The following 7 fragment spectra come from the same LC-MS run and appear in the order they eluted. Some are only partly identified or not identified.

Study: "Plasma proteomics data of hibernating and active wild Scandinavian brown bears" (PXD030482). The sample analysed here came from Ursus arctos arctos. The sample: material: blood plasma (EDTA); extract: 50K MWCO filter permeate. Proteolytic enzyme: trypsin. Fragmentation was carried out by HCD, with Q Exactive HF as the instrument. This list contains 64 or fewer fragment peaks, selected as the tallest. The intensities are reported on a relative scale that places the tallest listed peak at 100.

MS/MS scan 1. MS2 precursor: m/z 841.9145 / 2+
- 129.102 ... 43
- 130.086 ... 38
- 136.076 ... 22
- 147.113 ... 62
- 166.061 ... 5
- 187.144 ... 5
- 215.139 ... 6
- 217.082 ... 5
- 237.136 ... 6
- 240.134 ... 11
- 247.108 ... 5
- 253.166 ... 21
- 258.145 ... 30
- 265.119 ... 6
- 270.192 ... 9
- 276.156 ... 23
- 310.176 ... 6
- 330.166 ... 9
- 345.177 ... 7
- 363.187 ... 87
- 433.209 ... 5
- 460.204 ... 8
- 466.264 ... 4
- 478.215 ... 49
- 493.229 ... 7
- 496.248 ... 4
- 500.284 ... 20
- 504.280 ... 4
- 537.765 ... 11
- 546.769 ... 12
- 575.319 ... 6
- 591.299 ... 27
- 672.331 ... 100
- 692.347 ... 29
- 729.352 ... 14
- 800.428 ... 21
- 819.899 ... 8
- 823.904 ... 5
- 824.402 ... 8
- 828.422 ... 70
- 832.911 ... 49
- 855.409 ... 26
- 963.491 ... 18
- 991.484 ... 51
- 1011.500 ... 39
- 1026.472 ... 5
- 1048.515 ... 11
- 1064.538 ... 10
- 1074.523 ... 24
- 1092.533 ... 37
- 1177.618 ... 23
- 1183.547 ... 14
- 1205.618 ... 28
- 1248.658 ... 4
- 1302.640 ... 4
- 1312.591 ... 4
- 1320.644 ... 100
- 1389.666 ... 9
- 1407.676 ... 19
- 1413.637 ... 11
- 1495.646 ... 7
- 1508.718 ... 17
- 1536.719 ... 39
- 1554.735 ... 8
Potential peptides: {"LRTEGDGVYTLN(+0.98)SEK": "high"}
Fragment assignments:
- 129.102 ... 43 <y1-H2O>
- 130.086 ... 38 <y1-NH3>
- 136.076 ... 22 <imm. Y>
- 147.113 ... 62 <y1>
- 166.061 ... 5 <?>
- 187.144 ... 5 <internal TL-CO>
- 215.139 ... 6 <internal TL>
- 217.082 ... 5 <internal SE>
- 237.136 ... 6 <?>
- 240.134 ... 11 <?>
- 247.108 ... 5 <internal YT-H2O>
- 253.166 ... 21 <b2-NH3>
- 258.145 ... 30 <y2-H2O>
- 265.119 ... 6 <internal YT>
- 270.192 ... 9 <b2>
- 276.156 ... 23 <y2>
- 310.176 ... 6 <?>
- 330.166 ... 9 <internal TLN(+0.98)>
- 345.177 ... 7 <y3-H2O>
- 363.187 ... 87 <y3>
- 433.209 ... 5 <?>
- 460.204 ... 8 <y4-H2O>
- 466.264 ... 4 <?>
- 478.215 ... 49 <y4>
- 493.229 ... 7 <internal YTLN(+0.98)>
- 496.248 ... 4 <b9^2>
- 500.284 ... 20 <b4>
- 504.280 ... 4 <?>
- 537.765 ... 11 <b10-H2O^2>
- 546.769 ... 12 <b10^2>
- 575.319 ... 6 <?>
- 591.299 ... 27 <y5>
- 672.331 ... 100 <b6>
- 692.347 ... 29 <y6>
- 729.352 ... 14 <b7>
- 800.428 ... 21 <a8>
- 819.899 ... 8 <?>
- 823.904 ... 5 <?>
- 824.402 ... 8 <?>
- 828.422 ... 70 <b8>
- 832.911 ... 49 <prec-H2O^2>
- 855.409 ... 26 <y7>
- 963.491 ... 18 <a9>
- 991.484 ... 51 <b9>
- 1011.500 ... 39 <y9>
- 1026.472 ... 5 <?>
- 1048.515 ... 11 <?>
- 1064.538 ... 10 <a10>
- 1074.523 ... 24 <b10-H2O>
- 1092.533 ... 37 <b10>
- 1177.618 ... 23 <a11>
- 1183.547 ... 14 <y11>
- 1205.618 ... 28 <b11>
- 1248.658 ... 4 <?>
- 1302.640 ... 4 <b12-H2O>
- 1312.591 ... 4 <y12>
- 1320.644 ... 100 <b12>
- 1389.666 ... 9 <b13-H2O>
- 1407.676 ... 19 <b13>
- 1413.637 ... 11 <y13>
- 1495.646 ... 7 <?>
- 1508.718 ... 17 <a14>
- 1536.719 ... 39 <b14>
- 1554.735 ... 8 <?>

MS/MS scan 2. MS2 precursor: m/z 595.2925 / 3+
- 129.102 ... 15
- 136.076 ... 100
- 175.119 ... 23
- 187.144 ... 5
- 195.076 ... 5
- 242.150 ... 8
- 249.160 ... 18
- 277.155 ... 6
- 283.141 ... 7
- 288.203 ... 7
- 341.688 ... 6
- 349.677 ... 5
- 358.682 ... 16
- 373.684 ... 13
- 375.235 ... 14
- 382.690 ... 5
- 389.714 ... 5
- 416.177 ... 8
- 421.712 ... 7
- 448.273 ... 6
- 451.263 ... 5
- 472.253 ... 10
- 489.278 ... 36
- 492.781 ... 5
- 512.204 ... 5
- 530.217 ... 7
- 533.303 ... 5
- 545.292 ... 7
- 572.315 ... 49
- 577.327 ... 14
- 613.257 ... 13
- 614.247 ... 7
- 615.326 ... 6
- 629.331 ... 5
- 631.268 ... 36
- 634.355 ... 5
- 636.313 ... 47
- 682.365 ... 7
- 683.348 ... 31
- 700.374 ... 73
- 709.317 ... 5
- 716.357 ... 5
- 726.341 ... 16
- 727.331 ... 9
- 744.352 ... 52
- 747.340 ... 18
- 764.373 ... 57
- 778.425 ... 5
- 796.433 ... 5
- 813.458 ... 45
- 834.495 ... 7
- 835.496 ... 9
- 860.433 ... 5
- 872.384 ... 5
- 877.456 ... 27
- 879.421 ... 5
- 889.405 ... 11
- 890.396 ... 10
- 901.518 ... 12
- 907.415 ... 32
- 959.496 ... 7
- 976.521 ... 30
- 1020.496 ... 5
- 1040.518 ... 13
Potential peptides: {"DN(+0.98)GKNTLYLQM(+15.99)NSLR": "fairly high"}
Fragment assignments:
- 129.102 ... 15 <?>
- 136.076 ... 100 <imm. Y>
- 175.119 ... 23 <y1>
- 187.144 ... 5 <?>
- 195.076 ... 5 <?>
- 242.150 ... 8 <internal LQ>
- 249.160 ... 18 <internal LY-CO>
- 277.155 ... 6 <internal LY>
- 283.141 ... 7 <?>
- 288.203 ... 7 <y2>
- 341.688 ... 6 <?>
- 349.677 ... 5 <?>
- 358.682 ... 16 <?>
- 373.684 ... 13 <y6-H2O^2>
- 375.235 ... 14 <y3>
- 382.690 ... 5 <y6^2>
- 389.714 ... 5 <?>
- 416.177 ... 8 <b4>
- 421.712 ... 7 <?>
- 448.273 ... 6 <?>
- 451.263 ... 5 <?>
- 472.253 ... 10 <y4-NH3>
- 489.278 ... 36 <y4>
- 492.781 ... 5 <?>
- 512.204 ... 5 <?>
- 530.217 ... 7 <b5>
- 533.303 ... 5 <?>
- 545.292 ... 7 <?>
- 572.315 ... 49 <y5-CH4SO>
- 577.327 ... 14 <?>
- 613.257 ... 13 <b6-H2O>
- 614.247 ... 7 <b6-NH3>
- 615.326 ... 6 <?>
- 629.331 ... 5 <?>
- 631.268 ... 36 <b6>
- 634.355 ... 5 <?>
- 636.313 ... 47 <y5>
- 682.365 ... 7 <?>
- 683.348 ... 31 <?>
- 700.374 ... 73 <y6-CH4SO>
- 709.317 ... 5 <?>
- 716.357 ... 5 <a7>
- 726.341 ... 16 <b7-H2O>
- 727.331 ... 9 <b7-NH3>
- 744.352 ... 52 <b7>
- 747.340 ... 18 <y6-NH3>
- 764.373 ... 57 <y6>
- 778.425 ... 5 <?>
- 796.433 ... 5 <?>
- 813.458 ... 45 <y7-CH4SO>
- 834.495 ... 7 <?>
- 835.496 ... 9 <?>
- 860.433 ... 5 <y7-NH3>
- 872.384 ... 5 <?>
- 877.456 ... 27 <y7>
- 879.421 ... 5 <a8>
- 889.405 ... 11 <b8-H2O>
- 890.396 ... 10 <b8-NH3>
- 901.518 ... 12 <?>
- 907.415 ... 32 <b8>
- 959.496 ... 7 <?>
- 976.521 ... 30 <y8-CH4SO>
- 1020.496 ... 5 <b9>
- 1040.518 ... 13 <y8>

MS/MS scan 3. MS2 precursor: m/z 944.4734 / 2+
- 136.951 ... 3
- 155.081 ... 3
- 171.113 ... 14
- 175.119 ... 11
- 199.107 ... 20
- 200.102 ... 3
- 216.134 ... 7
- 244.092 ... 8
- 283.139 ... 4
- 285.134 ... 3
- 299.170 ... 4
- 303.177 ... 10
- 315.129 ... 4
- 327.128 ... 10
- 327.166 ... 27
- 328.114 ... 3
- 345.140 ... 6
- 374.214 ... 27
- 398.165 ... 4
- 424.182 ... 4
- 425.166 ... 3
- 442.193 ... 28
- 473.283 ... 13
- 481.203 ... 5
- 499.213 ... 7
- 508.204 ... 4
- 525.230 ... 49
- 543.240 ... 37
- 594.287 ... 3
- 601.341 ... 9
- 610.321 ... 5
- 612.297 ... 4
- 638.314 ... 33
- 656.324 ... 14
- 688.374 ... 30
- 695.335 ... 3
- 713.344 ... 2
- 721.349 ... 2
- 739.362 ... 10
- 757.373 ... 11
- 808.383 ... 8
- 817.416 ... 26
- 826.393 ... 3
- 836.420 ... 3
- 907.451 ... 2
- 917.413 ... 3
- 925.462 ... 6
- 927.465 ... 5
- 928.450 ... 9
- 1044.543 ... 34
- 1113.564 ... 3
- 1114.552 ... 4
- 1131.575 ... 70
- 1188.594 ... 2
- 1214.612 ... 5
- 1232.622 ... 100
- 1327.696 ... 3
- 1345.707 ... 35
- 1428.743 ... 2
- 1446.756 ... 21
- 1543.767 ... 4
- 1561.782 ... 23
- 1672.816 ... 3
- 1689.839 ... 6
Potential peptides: {"(+26.02)-TAQDTLTSVQESQVAQR": "medium"}
Fragment assignments:
- 136.951 ... 3 <?>
- 155.081 ... 3 <?>
- 171.113 ... 14 <a2>
- 175.119 ... 11 <y1>
- 199.107 ... 20 <b2>
- 200.102 ... 3 <internal AQ>
- 216.134 ... 7 <?>
- 244.092 ... 8 <internal QD>
- 283.139 ... 4 <?>
- 285.134 ... 3 <?>
- 299.170 ... 4 <a3>
- 303.177 ... 10 <y2>
- 315.129 ... 4 <internal AQD>
- 327.128 ... 10 <internal QDT-H2O>
- 327.166 ... 27 <b3>
- 328.114 ... 3 <?>
- 345.140 ... 6 <internal QDT>
- 374.214 ... 27 <y3>
- 398.165 ... 4 <?>
- 424.182 ... 4 <b4-H2O>
- 425.166 ... 3 <b4-NH3>
- 442.193 ... 28 <b4>
- 473.283 ... 13 <y4>
- 481.203 ... 5 <?>
- 499.213 ... 7 <?>
- 508.204 ... 4 <?>
- 525.230 ... 49 <b5-H2O>
- 543.240 ... 37 <b5>
- 594.287 ... 3 <?>
- 601.341 ... 9 <y5>
- 610.321 ... 5 <?>
- 612.297 ... 4 <?>
- 638.314 ... 33 <b6-H2O>
- 656.324 ... 14 <b6>
- 688.374 ... 30 <y6>
- 695.335 ... 3 <?>
- 713.344 ... 2 <?>
- 721.349 ... 2 <?>
- 739.362 ... 10 <b7-H2O>
- 757.373 ... 11 <b7>
- 808.383 ... 8 <?>
- 817.416 ... 26 <y7>
- 826.393 ... 3 <b8-H2O>
- 836.420 ... 3 <y15-H2O^2>
- 907.451 ... 2 <?>
- 917.413 ... 3 <?>
- 925.462 ... 6 <b9-H2O>
- 927.465 ... 5 <y8-H2O>
- 928.450 ... 9 <y8-NH3>
- 1044.543 ... 34 <y9>
- 1113.564 ... 3 <y10-H2O>
- 1114.552 ... 4 <y10-NH3>
- 1131.575 ... 70 <y10>
- 1188.594 ... 2 <?>
- 1214.612 ... 5 <y11-H2O>
- 1232.622 ... 100 <y11>
- 1327.696 ... 3 <y12-H2O>
- 1345.707 ... 35 <y12>
- 1428.743 ... 2 <y13-H2O>
- 1446.756 ... 21 <y13>
- 1543.767 ... 4 <y14-H2O>
- 1561.782 ... 23 <y14>
- 1672.816 ... 3 <y15-NH3>
- 1689.839 ... 6 <y15>

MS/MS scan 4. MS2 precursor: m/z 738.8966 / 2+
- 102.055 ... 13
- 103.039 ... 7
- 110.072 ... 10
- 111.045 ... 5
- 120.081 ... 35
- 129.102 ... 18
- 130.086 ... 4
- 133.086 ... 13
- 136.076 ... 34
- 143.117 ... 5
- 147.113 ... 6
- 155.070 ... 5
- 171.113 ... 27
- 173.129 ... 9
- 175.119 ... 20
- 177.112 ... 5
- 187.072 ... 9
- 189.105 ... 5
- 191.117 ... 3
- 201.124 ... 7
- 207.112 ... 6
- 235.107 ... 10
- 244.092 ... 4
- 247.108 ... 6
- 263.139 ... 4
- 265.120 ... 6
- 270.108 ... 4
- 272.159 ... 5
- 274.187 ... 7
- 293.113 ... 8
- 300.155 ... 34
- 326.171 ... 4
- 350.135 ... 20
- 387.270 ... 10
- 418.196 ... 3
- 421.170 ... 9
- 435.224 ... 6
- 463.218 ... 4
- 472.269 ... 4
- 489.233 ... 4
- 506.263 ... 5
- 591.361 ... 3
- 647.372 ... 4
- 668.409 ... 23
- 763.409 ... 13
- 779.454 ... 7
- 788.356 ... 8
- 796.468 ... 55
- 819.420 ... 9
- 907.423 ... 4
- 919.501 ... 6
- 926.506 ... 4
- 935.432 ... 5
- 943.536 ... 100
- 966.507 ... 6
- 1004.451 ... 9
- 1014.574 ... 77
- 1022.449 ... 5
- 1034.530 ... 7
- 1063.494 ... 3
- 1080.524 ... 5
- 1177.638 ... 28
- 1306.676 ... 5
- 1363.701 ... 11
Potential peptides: {"LGEYAFQN(-17.03)ALLVR": "medium"}
Fragment assignments:
- 102.055 ... 13 <imm. E>
- 103.039 ... 7 <?>
- 110.072 ... 10 <?>
- 111.045 ... 5 <?>
- 120.081 ... 35 <imm. F>
- 129.102 ... 18 <?>
- 130.086 ... 4 <?>
- 133.086 ... 13 <?>
- 136.076 ... 34 <imm. Y>
- 143.117 ... 5 <a2>
- 147.113 ... 6 <?>
- 155.070 ... 5 <?>
- 171.113 ... 27 <b2>
- 173.129 ... 9 <?>
- 175.119 ... 20 <y1>
- 177.112 ... 5 <?>
- 187.072 ... 9 <internal GE>
- 189.105 ... 5 <?>
- 191.117 ... 3 <?>
- 201.124 ... 7 <?>
- 207.112 ... 6 <internal YA-CO>
- 235.107 ... 10 <internal YA>
- 244.092 ... 4 <?>
- 247.108 ... 6 <?>
- 263.139 ... 4 <?>
- 265.120 ... 6 <internal EY-CO>
- 270.108 ... 4 <?>
- 272.159 ... 5 <a3>
- 274.187 ... 7 <y2>
- 293.113 ... 8 <internal EY>
- 300.155 ... 34 <b3>
- 326.171 ... 4 <?>
- 350.135 ... 20 <internal GEY>
- 387.270 ... 10 <y3>
- 418.196 ... 3 <?>
- 421.170 ... 9 <internal GEYA>
- 435.224 ... 6 <a4>
- 463.218 ... 4 <b4>
- 472.269 ... 4 <y8^2>
- 489.233 ... 4 <?>
- 506.263 ... 5 <?>
- 591.361 ... 3 <?>
- 647.372 ... 4 <?>
- 668.409 ... 23 <y6>
- 763.409 ... 13 <?>
- 779.454 ... 7 <?>
- 788.356 ... 8 <?>
- 796.468 ... 55 <y7>
- 819.420 ... 9 <?>
- 907.423 ... 4 <?>
- 919.501 ... 6 <?>
- 926.506 ... 4 <y8-NH3>
- 935.432 ... 5 <?>
- 943.536 ... 100 <y8>
- 966.507 ... 6 <?>
- 1004.451 ... 9 <?>
- 1014.574 ... 77 <y9>
- 1022.449 ... 5 <?>
- 1034.530 ... 7 <?>
- 1063.494 ... 3 <?>
- 1080.524 ... 5 <?>
- 1177.638 ... 28 <y10>
- 1306.676 ... 5 <y11>
- 1363.701 ... 11 <y12>

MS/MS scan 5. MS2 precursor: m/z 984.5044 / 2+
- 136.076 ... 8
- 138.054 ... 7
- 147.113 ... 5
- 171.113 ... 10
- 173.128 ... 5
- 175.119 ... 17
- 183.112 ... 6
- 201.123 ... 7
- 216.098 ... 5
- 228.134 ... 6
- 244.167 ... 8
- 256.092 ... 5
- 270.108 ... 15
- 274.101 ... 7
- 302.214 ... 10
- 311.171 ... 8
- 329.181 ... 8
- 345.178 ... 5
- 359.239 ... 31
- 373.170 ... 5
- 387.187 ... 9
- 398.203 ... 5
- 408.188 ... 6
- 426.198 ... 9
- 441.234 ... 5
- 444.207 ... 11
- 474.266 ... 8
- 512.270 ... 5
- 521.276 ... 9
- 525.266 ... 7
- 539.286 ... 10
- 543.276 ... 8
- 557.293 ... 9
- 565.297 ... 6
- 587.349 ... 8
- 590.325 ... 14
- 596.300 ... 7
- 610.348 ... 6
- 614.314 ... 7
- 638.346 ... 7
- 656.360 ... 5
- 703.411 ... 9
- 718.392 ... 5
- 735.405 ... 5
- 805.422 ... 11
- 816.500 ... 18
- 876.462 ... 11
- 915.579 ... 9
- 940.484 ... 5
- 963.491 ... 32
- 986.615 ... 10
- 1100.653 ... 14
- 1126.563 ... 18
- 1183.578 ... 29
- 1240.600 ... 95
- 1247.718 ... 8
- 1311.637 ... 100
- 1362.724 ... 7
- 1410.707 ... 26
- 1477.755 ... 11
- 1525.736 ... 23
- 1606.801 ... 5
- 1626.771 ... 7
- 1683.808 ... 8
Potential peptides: {"IGLGTDVAGGYSASMLDAIR via the M+1 peak": "high"}
Fragment assignments:
- 136.076 ... 8 <imm. Y>
- 138.054 ... 7 <?>
- 147.113 ... 5 <?>
- 171.113 ... 10 <b2>
- 173.128 ... 5 <?>
- 175.119 ... 17 <y1>
- 183.112 ... 6 <?>
- 201.123 ... 7 <?>
- 216.098 ... 5 <?>
- 228.134 ... 6 <internal GLG>
- 244.167 ... 8 <?>
- 256.092 ... 5 <internal GTD-H2O>
- 270.108 ... 15 <?>
- 274.101 ... 7 <internal GTD>
- 302.214 ... 10 <?>
- 311.171 ... 8 <?>
- 329.181 ... 8 <internal GLGT>
- 345.178 ... 5 <?>
- 359.239 ... 31 <y3>
- 373.170 ... 5 <internal GTDV>
- 387.187 ... 9 <internal LGTD>
- 398.203 ... 5 <?>
- 408.188 ... 6 <?>
- 426.198 ... 9 <?>
- 441.234 ... 5 <?>
- 444.207 ... 11 <?>
- 474.266 ... 8 <y4>
- 512.270 ... 5 <?>
- 521.276 ... 9 <?>
- 525.266 ... 7 <?>
- 539.286 ... 10 <b6-H2O>
- 543.276 ... 8 <?>
- 557.293 ... 9 <b6>
- 565.297 ... 6 <?>
- 587.349 ... 8 <y5>
- 590.325 ... 14 <?>
- 596.300 ... 7 <?>
- 610.348 ... 6 <?>
- 614.314 ... 7 <?>
- 638.346 ... 7 <b7-H2O>
- 656.360 ... 5 <b7>
- 703.411 ... 9 <?>
- 718.392 ... 5 <y6>
- 735.405 ... 5 <?>
- 805.422 ... 11 <y7>
- 816.500 ... 18 <?>
- 876.462 ... 11 <y8>
- 915.579 ... 9 <?>
- 940.484 ... 5 <?>
- 963.491 ... 32 <y9>
- 986.615 ... 10 <?>
- 1100.653 ... 14 <?>
- 1126.563 ... 18 <y10>
- 1183.578 ... 29 <y11>
- 1240.600 ... 95 <y12>
- 1247.718 ... 8 <?>
- 1311.637 ... 100 <y13>
- 1362.724 ... 7 <?>
- 1410.707 ... 26 <y14>
- 1477.755 ... 11 <?>
- 1525.736 ... 23 <y15>
- 1606.801 ... 5 <?>
- 1626.771 ... 7 <y16>
- 1683.808 ... 8 <y17>

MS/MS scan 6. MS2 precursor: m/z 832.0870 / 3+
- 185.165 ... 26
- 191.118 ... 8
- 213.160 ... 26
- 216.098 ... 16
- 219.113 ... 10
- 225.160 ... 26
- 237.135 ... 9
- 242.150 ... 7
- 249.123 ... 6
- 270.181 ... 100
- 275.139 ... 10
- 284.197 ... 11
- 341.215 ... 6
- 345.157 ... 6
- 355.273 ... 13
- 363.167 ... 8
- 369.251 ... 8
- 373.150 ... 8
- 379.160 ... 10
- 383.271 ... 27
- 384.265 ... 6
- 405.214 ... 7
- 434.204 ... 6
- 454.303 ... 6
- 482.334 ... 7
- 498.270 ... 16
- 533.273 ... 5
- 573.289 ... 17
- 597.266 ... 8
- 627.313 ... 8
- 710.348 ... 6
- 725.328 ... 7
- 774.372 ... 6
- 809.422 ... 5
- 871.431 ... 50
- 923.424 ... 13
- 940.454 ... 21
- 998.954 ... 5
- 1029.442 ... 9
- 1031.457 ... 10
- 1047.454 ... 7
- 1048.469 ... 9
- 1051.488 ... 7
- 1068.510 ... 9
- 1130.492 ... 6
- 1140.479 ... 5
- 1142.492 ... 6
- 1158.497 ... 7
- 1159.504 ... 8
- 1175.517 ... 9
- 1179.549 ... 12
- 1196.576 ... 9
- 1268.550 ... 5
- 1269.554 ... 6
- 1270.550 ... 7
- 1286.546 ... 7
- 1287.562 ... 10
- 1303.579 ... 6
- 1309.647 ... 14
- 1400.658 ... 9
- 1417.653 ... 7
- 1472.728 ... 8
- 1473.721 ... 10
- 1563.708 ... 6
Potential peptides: no peptide assigned

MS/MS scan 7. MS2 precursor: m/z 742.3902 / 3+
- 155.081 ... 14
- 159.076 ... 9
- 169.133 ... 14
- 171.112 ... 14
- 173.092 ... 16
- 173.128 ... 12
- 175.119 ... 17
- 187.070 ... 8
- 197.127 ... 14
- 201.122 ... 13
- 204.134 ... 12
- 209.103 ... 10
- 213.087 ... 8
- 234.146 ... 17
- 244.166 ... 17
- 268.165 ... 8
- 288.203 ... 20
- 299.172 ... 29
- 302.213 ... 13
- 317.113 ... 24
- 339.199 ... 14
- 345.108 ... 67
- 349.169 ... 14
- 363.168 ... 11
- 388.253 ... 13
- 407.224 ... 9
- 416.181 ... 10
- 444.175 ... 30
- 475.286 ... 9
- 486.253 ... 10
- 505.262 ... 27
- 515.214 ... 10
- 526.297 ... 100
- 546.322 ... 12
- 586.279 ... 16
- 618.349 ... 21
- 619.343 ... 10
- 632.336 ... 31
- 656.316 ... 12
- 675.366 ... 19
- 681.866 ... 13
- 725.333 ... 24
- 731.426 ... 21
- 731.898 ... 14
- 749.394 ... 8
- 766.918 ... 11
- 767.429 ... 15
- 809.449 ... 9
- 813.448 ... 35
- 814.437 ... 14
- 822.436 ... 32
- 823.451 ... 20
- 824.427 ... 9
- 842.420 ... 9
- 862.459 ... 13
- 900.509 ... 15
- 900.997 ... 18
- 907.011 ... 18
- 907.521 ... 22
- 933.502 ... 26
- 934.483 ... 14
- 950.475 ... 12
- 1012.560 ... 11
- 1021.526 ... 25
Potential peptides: {"AALTEVSLGSAYQAMILGVDSK via the M+1 peak": "fairly high"}
Fragment assignments:
- 155.081 ... 14 <?>
- 159.076 ... 9 <?>
- 169.133 ... 14 <?>
- 171.112 ... 14 <?>
- 173.092 ... 16 <?>
- 173.128 ... 12 <?>
- 175.119 ... 17 <?>
- 187.070 ... 8 <?>
- 197.127 ... 14 <?>
- 201.122 ... 13 <?>
- 204.134 ... 12 <?>
- 209.103 ... 10 <?>
- 213.087 ... 8 <?>
- 234.146 ... 17 <y2>
- 244.166 ... 17 <?>
- 268.165 ... 8 <?>
- 288.203 ... 20 <?>
- 299.172 ... 29 <?>
- 302.213 ... 13 <?>
- 317.113 ... 24 <?>
- 339.199 ... 14 <b4-H2O>
- 345.108 ... 67 <?>
- 349.169 ... 14 <y3>
- 363.168 ... 11 <?>
- 388.253 ... 13 <?>
- 407.224 ... 9 <?>
- 416.181 ... 10 <?>
- 444.175 ... 30 <?>
- 475.286 ... 9 <?>
- 486.253 ... 10 <b5>
- 505.262 ... 27 <y5>
- 515.214 ... 10 <?>
- 526.297 ... 100 <?>
- 546.322 ... 12 <?>
- 586.279 ... 16 <?>
- 618.349 ... 21 <y6>
- 619.343 ... 10 <?>
- 632.336 ... 31 <?>
- 656.316 ... 12 <?>
- 675.366 ... 19 <?>
- 681.866 ... 13 <?>
- 725.333 ... 24 <?>
- 731.426 ... 21 <y7>
- 731.898 ... 14 <?>
- 749.394 ... 8 <?>
- 766.918 ... 11 <?>
- 767.429 ... 15 <b8-H2O>
- 809.449 ... 9 <?>
- 813.448 ... 35 <?>
- 814.437 ... 14 <?>
- 822.436 ... 32 <?>
- 823.451 ... 20 <?>
- 824.427 ... 9 <?>
- 842.420 ... 9 <?>
- 862.459 ... 13 <y8>
- 900.509 ... 15 <?>
- 900.997 ... 18 <?>
- 907.011 ... 18 <?>
- 907.521 ... 22 <?>
- 933.502 ... 26 <y9>
- 934.483 ... 14 <y18^2>
- 950.475 ... 12 <?>
- 1012.560 ... 11 <?>
- 1021.526 ... 25 <?>